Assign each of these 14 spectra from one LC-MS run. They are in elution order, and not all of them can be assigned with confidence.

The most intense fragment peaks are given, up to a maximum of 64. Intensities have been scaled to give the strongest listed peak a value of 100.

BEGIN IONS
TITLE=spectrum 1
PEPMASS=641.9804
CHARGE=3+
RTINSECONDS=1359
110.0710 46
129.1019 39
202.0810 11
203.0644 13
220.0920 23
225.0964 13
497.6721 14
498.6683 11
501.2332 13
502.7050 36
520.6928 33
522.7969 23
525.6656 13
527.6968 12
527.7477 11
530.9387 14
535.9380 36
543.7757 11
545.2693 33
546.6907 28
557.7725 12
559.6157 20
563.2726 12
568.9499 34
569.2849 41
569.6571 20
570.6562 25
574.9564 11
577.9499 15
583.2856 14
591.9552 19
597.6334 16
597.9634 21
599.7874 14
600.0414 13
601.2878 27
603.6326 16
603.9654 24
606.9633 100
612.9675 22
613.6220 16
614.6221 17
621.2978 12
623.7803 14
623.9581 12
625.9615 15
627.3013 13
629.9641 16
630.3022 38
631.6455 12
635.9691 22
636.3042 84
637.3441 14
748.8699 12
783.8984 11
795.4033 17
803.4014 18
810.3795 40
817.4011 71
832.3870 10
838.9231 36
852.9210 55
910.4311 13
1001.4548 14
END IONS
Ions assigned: 220.0920 y2; 810.3795 y7; 783.8984 y13++; 603.6326 y15+++; 1001.4548 b8; 501.2332 b8++; 557.7725 b9++; 748.8699 b12++; 817.4011 b13++; 852.9210 b14++; 203.0644 y2-NH3; 838.9231 y14-H2O++; 202.0810 a2; 635.9691 precursor-H2O+++; 636.3042 precursor-NH3+++; 110.0710 imm(H); 603.9654 y15+++ 13C
Possible peptides: {"DNQERKTELPREHANS": "90%"}
Formula: C77H126N28O30 | Error: -0.0 ppm | Backbone bonds with an ion: 7 of 15 | Stretches of unproven order: N2-Q3, E4-E8, P10-E12, N15-S16

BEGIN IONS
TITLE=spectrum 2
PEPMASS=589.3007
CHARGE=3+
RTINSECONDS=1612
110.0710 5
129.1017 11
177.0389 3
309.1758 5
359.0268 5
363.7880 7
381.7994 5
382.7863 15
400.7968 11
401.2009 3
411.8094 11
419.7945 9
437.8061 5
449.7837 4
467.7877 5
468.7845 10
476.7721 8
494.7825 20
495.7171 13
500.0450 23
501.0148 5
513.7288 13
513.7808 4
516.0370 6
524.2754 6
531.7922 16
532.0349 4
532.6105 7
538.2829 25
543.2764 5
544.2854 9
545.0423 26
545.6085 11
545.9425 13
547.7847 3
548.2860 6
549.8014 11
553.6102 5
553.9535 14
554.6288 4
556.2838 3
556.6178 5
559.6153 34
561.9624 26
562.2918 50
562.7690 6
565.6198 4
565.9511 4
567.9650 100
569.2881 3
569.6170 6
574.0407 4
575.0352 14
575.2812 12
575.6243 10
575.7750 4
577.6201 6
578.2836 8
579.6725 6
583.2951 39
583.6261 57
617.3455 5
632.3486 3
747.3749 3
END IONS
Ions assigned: 617.3455 y5; 309.1758 y5++; 575.2812 b9++; 567.9650 precursor-CH4SO+++; 583.2951 precursor-H2O+++; 583.6261 precursor-NH3+++
Possible peptides: {"REIFNM(ox)ARDQRSRA": "60%", "something unlisted": "40%"}

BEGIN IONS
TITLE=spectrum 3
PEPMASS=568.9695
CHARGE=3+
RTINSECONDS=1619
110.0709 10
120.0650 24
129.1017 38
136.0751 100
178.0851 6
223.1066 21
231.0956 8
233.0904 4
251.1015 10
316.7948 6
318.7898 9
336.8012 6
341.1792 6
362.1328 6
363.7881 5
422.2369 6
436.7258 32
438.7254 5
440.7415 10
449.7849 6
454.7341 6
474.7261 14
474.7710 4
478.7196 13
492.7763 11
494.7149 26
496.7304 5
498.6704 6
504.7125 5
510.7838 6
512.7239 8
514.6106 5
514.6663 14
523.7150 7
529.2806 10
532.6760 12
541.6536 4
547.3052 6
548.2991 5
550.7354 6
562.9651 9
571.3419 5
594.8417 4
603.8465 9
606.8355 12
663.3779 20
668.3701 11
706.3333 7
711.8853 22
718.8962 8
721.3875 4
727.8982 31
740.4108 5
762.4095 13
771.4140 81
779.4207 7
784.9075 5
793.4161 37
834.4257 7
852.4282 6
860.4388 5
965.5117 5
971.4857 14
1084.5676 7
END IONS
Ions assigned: 120.0650 y1; 706.3333 y6; 834.4257 y7; 971.4857 y8; 1084.5676 y9; 606.8355 y10++; 663.3779 y11++; 727.8982 y12++; 771.4140 y13++; 514.6106 y13+++; 251.1015 b2; 793.4161 b13++; 231.0956 y2-H2O; 718.8962 y12-H2O++; 762.4095 y13-H2O++; 233.0904 b2-H2O; 362.1328 b3-H2O; 784.9075 b13-NH3++; 223.1066 a2; 562.9651 precursor-H2O+++; 110.0709 imm(H); 136.0751 imm(Y)
Possible peptides: {"YSEIKIHKRETAET": "99%"}
Formula: C74H121N21O25 | Error: +1.4 ppm | Backbone bonds with an ion: 9 of 13 | Stretches of unproven order: R9-E13

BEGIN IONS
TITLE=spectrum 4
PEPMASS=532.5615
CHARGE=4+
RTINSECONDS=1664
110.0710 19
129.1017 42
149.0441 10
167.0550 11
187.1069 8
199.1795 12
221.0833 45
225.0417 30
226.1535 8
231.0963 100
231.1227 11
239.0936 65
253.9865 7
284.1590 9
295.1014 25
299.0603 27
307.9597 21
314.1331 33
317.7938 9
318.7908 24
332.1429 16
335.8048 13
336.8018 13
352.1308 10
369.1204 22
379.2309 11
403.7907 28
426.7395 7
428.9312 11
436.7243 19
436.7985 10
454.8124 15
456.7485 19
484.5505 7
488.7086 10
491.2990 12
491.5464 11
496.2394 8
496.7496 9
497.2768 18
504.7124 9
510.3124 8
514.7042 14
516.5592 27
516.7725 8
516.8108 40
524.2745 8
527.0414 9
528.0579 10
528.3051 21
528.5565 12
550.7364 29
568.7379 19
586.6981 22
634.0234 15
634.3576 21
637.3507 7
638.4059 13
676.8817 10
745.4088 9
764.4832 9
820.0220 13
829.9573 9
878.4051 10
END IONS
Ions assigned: 352.1308 y2; 676.8817 y11++; 745.4088 y12++; 497.2768 y12+++; 510.3124 b5; 638.4059 b6; 820.0220 b15++; 379.2309 b7-H2O++; 516.5592 precursor-CH4SO++++; 528.0579 precursor-H2O++++; 528.3051 precursor-NH3++++; 110.0710 imm(H); 516.8108 precursor-CH4SO++++ 13C; 528.5565 precursor-NH3++++ 13C
Possible peptides: {"ARGPKKHLKRVAAPKHWM(ox)": "90%"}
Formula: C96H159N33O20S | Error: +0.4 ppm | Backbone bonds with an ion: 5 of 17 | Stretches of unproven order: A1-K5, L8-K15, W17-M18

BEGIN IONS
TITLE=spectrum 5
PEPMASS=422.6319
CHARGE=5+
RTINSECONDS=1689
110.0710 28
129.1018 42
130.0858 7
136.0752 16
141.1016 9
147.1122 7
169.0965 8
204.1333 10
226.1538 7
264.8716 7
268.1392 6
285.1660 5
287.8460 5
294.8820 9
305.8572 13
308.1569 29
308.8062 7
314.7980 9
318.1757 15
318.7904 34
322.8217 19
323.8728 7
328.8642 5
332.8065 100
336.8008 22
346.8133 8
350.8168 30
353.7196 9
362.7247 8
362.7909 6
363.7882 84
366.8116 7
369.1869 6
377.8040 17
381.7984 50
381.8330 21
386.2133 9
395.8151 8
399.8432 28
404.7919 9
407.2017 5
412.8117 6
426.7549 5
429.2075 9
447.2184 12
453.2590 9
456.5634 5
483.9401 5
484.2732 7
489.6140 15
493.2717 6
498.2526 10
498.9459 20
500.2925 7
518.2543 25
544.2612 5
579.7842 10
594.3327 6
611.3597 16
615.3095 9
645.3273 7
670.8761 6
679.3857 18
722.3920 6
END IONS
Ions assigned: 147.1122 y1; 204.1333 y2; 318.1757 y3; 447.2184 y4; 518.2543 y5; 615.3095 y6; 308.1569 y6++; 498.2526 y9++; 579.7842 y10++; 285.1660 b2; 386.2133 b3; 611.3597 b5; 362.7247 b6++; 426.7549 b7++; 679.3857 b11++; 453.2590 b11+++; 498.9459 b12+++; 129.1018 y1-H2O; 130.0858 y1-NH3; 429.2075 y4-H2O; 268.1392 b2-NH3; 369.1869 b3-NH3; 594.3327 b5-NH3; 353.7196 b6-H2O++; 670.8761 b11-NH3++; 407.2017 internal YSR; 544.2612 internal YSRH; 110.0710 imm(H); 136.0752 imm(Y)
Possible peptides: {"QRTPKIQVYSRHPAENGK": "99%"}
Formula: C91H149N31O27 | Error: -0.4 ppm | Backbone bonds with an ion: 14 of 17 | Stretches of unproven order: Q1-R2, P4-K5, S10-R11

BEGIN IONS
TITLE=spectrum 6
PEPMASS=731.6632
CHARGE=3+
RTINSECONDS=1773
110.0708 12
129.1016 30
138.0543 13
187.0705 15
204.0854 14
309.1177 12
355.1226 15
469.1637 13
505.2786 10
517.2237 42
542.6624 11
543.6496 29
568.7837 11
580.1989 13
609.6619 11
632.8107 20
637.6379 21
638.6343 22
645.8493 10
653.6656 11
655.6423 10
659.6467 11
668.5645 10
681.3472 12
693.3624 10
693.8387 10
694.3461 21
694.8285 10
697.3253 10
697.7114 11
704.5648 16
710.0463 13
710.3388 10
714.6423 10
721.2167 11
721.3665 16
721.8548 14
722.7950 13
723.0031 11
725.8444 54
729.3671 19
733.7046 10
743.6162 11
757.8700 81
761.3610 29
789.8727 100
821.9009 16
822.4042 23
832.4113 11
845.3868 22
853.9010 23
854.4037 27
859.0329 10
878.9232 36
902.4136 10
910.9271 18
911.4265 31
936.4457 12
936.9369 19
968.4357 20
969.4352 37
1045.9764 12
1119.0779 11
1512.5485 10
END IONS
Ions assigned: 568.7837 y9++; 632.8107 y10++; 725.8444 y12++; 761.3610 y13++; 789.8727 y14++; 853.9010 y15++; 910.9271 y16++; 968.4357 y17++; 187.0705 b2; 729.3671 y13-CH4SO++; 757.8700 y14-CH4SO++; 821.9009 y15-CH4SO++; 845.3868 y15-NH3++; 878.9232 y16-CH4SO++; 902.4136 y16-NH3++; 355.1226 b4-H2O; 469.1637 b5-H2O; 822.4042 y15-CH4SO++ 13C; 854.4037 y15++ 13C; 911.4265 y16++ 13C
Possible peptides: {"EGADNQGAGEQGRPVRQNM(ox)Y": "99%"}
Formula: C87H137N31O34S | Error: +0.6 ppm | Backbone bonds with an ion: 9 of 19 | Stretches of unproven order: E1-G2, G9-E10, G12-Y20

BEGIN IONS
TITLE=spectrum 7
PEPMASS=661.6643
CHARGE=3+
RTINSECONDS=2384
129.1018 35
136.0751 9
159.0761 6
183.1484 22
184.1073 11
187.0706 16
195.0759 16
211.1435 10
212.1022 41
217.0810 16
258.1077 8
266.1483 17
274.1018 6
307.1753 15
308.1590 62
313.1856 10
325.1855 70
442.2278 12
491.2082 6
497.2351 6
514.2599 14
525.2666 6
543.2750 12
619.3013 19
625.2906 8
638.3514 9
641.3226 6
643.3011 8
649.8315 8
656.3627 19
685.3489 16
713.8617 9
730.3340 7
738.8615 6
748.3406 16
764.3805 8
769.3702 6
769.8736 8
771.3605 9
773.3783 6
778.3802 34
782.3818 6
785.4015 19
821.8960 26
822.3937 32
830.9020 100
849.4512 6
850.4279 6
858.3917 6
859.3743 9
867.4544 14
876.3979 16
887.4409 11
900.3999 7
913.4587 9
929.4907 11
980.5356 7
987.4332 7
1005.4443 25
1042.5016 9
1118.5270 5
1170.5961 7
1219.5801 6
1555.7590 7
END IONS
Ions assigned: 782.3818 y8; 217.0810 b2; 1555.7590 b17
Possible peptides: {"ESPPPAGPLLNGAPAGESPQP": "60%", "something unlisted": "40%"}

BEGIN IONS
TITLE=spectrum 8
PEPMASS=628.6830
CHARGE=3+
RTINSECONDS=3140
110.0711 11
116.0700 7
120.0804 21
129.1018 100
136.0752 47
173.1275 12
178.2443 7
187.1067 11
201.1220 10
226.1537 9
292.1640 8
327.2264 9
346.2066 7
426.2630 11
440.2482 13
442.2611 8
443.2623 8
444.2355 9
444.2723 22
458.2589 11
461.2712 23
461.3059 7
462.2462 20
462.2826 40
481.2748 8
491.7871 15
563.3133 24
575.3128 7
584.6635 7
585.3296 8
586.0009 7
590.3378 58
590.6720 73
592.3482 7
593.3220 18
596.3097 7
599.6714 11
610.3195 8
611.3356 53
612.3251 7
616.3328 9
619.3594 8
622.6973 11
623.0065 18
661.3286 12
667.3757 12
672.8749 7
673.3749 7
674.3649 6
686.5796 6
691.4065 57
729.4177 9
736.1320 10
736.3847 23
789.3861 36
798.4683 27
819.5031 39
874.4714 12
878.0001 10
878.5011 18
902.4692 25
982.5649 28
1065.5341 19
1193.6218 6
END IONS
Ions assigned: 563.3133 y5; 691.4065 y6; 346.2066 y6++; 819.5031 y7; 982.5649 y8; 491.7871 y8++; 590.3378 y14+++; 661.3286 b5; 789.3861 b6; 902.4692 b7; 1065.5341 b8; 1193.6218 b9; 874.4714 a7; 623.0065 precursor-NH3+++; 120.0804 imm(F); 136.0752 imm(Y); 590.6720 y14+++ 13C
Possible peptides: {"DFREIQIYKKLRTSS": "90%"}
Formula: C84H138N24O25 | Error: +0.4 ppm | Backbone bonds with an ion: 7 of 14 | Stretches of unproven order: F2-I5, L11-S15

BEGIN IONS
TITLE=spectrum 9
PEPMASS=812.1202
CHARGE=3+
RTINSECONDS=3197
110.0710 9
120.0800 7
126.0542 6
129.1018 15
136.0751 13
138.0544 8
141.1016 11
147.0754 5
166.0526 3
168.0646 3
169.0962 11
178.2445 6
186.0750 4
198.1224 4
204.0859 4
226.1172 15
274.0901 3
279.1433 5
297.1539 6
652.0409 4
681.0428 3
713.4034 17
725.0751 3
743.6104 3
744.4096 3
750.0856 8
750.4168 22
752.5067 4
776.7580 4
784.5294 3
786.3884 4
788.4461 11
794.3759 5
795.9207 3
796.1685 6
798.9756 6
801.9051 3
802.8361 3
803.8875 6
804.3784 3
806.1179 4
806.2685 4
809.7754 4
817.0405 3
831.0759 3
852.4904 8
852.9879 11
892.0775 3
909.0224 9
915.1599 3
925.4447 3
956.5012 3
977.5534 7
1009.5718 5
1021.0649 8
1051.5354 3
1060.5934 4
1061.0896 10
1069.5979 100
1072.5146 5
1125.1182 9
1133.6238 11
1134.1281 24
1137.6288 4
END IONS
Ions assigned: 852.4904 y14++; 909.0224 y15++; 977.5534 y16++; 1021.0649 y17++; 1069.5979 y18++; 713.4034 y18+++; 1133.6238 y19++; 169.0962 b2; 297.1539 b3; 1060.5934 y18-H2O++; 1061.0896 y18-NH3++; 1125.1182 y19-NH3++; 279.1433 b3-H2O; 141.1016 a2; 806.1179 precursor-H2O+++; 198.1224 internal PQ-CO; 226.1172 internal PQ; 110.0710 imm(H); 136.0751 imm(Y); 852.9879 y14++ 13C; 1134.1281 y19++ 13C
Possible peptides: {"APQPSHISKYILRWRPKNSVG": "90%"}
Formula: C111H176N34O28 | Error: -0.2 ppm | Backbone bonds with an ion: 6 of 20 | Stretches of unproven order: A1-P2, S8-G21

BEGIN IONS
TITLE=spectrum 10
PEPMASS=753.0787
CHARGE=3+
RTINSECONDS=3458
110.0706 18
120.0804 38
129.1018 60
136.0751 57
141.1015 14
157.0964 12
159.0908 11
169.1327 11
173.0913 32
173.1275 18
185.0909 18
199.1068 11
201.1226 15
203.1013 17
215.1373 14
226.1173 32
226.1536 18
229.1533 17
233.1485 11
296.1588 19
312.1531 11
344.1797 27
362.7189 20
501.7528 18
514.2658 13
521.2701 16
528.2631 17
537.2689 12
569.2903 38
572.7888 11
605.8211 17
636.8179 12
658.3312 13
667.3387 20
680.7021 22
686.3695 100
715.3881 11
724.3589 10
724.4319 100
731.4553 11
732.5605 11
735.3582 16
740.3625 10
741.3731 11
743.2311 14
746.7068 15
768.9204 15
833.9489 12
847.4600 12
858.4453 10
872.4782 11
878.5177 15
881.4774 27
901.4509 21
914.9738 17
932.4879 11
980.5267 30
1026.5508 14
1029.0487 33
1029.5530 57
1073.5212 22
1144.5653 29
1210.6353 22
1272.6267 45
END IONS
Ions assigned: 229.1533 y2; 724.4319 y6; 362.7189 y6++; 1026.5508 y9; 1210.6353 y11; 605.8211 y11++; 768.9204 y14++; 881.4774 y16++; 980.5267 y18++; 1029.0487 y19++; 686.3695 y19+++; 201.1226 b2; 173.1275 a2; 296.1588 internal PPT; 521.2701 internal PPTPQ; 1029.5530 y19++ 13C
Possible peptides: {"ISPPTPQPKTPSSSQPERLPI": "90%"}
Formula: C100H165N27O32 | Error: +1.3 ppm | Backbone bonds with an ion: 8 of 20 | Stretches of unproven order: I1-S2, P4-T5, P6-Q7, P8-T10, P11-S12, S13-Q15, P16-L19, P20-I21
Likely interfering peptide: LRSWTAADTAAQIT, charge 2, m/z 752.89; its peaks: 233.1485 y2; 715.3881 b6; 901.4509 b8; 1144.5653 b11; 1272.6267 b12

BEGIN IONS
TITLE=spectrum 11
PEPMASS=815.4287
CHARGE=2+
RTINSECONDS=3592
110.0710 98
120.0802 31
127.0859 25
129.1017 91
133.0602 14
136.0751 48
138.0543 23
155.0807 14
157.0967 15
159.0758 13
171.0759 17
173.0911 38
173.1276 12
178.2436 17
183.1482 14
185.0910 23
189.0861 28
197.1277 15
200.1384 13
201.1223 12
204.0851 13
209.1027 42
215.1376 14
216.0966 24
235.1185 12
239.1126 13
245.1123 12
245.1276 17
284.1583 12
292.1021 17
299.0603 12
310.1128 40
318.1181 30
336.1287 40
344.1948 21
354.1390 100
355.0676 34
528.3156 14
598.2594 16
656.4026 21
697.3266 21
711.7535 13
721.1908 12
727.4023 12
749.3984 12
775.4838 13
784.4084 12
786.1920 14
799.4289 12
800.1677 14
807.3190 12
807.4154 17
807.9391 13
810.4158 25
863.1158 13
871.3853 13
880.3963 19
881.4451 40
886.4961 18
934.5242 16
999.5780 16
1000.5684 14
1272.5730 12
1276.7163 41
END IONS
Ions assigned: 749.3984 y7; 1276.7163 y12; 354.1390 b3; 598.2594 b5; 697.3266 b6; 810.4158 b7; 881.4451 b8; 173.0911 y2-H2O; 336.1287 b3-H2O; 189.0861 a2; 344.1948 internal PFV; 528.3156 internal PFVIA; 110.0710 imm(H); 120.0802 imm(F)
Possible peptides: {"DTHPFVIAKTELSTA": "90%"}
Formula: C73H116N18O24 | Error: +1.1 ppm | Backbone bonds with an ion: 5 of 14 | Stretches of unproven order: D1-H3, P4-F5, K9-A15

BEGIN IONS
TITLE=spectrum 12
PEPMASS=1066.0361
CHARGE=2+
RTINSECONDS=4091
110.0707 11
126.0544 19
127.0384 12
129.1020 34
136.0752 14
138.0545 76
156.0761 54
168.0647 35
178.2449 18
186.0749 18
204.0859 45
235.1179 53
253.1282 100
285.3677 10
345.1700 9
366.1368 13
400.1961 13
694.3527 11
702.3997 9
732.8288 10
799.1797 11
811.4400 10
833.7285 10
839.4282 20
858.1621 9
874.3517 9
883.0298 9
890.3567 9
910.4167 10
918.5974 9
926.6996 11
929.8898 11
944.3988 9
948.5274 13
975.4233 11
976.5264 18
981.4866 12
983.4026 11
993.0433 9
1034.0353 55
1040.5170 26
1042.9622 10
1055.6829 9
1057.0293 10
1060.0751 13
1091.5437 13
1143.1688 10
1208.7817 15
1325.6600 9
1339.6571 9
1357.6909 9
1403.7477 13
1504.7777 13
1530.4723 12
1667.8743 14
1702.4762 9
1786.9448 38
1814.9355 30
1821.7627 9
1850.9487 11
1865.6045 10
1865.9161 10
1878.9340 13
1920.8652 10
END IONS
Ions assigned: 156.0761 y1; 253.1282 y2; 400.1961 y3; 1091.5437 y9; 1040.5170 b8; 1339.6571 b11; 1878.9340 b15; 235.1179 y2-H2O; 1667.8743 b14-CH4SO; 1814.9355 b15-CH4SO; 1850.9487 a15; 1034.0353 precursor-CH4SO++; 1057.0293 precursor-H2O++; 110.0707 imm(H); 136.0752 imm(Y)
Possible peptides: {"LERM(ox)FLSFPTTKTYFPH": "90%"}
Formula: C101H147N23O26S | Error: -1.5 ppm | Backbone bonds with an ion: 5 of 16 | Stretches of unproven order: L1-F8, P9-T11, K12-Y14

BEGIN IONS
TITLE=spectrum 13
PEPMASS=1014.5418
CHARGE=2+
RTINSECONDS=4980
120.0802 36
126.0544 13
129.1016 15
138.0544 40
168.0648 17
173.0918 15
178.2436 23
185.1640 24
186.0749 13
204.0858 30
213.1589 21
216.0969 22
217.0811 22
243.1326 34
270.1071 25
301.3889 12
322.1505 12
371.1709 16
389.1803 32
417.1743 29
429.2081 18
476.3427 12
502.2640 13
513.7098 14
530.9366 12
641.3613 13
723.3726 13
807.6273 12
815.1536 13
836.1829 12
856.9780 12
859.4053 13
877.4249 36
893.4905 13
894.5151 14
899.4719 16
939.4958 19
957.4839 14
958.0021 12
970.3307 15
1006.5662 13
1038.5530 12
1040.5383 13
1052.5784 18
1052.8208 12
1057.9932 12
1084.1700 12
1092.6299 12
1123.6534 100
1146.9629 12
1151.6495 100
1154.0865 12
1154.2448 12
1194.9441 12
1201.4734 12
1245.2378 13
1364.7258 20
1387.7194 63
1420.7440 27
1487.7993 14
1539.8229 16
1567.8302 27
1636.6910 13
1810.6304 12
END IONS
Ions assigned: 877.4249 y8; 1387.7194 y13; 958.0021 y18++; 213.1589 b2; 641.3613 b6; 894.5151 b8; 1052.5784 b10; 1151.6495 b11; 1420.7440 b14; 1567.8302 b15; 243.1326 y2-H2O; 859.4053 y8-H2O; 899.4719 y17-H2O++; 185.1640 a2; 1123.6534 a11; 1539.8229 a15; 270.1071 internal PDG; 417.1743 internal PDGF; 429.2081 internal VNTN; 120.0802 imm(F)
Possible peptides: {"IVNTNVPRASVPDGFLSEL": "90%"}
Formula: C90H146N24O29 | Error: +0.1 ppm | Backbone bonds with an ion: 8 of 18 | Stretches of unproven order: N3-V6, P7-R8, A9-S10, P12-G14, L16-L19

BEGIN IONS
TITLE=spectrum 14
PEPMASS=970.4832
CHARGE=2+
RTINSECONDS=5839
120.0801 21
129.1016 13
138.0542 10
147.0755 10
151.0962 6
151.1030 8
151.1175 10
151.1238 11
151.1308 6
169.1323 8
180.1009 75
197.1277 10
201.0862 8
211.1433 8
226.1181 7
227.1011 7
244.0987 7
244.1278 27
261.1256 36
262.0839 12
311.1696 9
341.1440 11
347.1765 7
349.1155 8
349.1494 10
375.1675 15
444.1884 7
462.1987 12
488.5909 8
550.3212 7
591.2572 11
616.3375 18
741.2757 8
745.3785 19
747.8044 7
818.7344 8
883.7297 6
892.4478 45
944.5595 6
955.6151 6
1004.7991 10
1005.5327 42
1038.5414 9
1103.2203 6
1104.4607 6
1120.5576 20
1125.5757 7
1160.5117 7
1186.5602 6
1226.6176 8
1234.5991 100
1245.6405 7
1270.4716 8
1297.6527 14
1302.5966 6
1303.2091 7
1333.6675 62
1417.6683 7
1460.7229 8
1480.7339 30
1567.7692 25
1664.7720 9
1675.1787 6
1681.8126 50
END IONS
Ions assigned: 616.3375 y6; 745.3785 y7; 892.4478 y8; 1005.5327 y9; 1120.5576 y10; 1234.5991 y11; 201.0862 y2-H2O; 349.1494 internal NSF; 120.0801 imm(F)
Possible peptides: {"IMNSFLNDIFERIAGEA": "90%"}
Formula: C86H134N22O27S | Error: +0.5 ppm | Backbone bonds with an ion: 6 of 16 | Stretches of unproven order: I1-L6, R12-A17

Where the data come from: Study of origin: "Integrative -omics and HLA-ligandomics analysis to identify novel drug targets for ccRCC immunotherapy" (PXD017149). The sample analysed here came from Homo sapiens. Sample conditions: material: tumor tissue; clinical group: clear cell renal cell carcinoma; extract: HLA class II peptides (Tü39 and L243 immunoprecipitation). Data were acquired on peptides that had not been treated with a protease. Spectra from LTQ Orbitrap, fragmentation method HCD.